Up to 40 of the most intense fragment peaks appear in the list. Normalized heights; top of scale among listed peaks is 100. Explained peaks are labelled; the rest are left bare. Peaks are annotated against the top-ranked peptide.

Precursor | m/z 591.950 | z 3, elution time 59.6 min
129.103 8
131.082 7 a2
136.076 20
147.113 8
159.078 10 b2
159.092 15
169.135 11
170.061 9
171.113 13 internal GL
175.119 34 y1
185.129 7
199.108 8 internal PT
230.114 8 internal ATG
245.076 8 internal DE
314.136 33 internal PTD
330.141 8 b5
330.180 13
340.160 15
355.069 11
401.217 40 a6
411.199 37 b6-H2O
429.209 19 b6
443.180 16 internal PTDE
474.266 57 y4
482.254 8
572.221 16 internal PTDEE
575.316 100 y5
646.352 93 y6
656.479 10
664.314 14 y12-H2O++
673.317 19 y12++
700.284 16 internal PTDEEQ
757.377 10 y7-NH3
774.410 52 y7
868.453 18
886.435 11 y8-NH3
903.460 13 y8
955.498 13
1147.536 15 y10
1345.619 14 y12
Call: ASGGGVPTDEEQATGLER (near certain, 99%)
PTMs: none | Chemical formula: C71H116N22O31 | Intensity explained: 80% | Precursor neutral mass: 1772.828 Da | Specificity: one end was not made by the enzyme | Residues whose order the peaks leave open: A1-S2, P7-T8, D9-E10, G15-E17

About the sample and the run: Species: Mus musculus. Digestion was done with trypsin. Instrument = Q Exactive; fragmentation = HCD.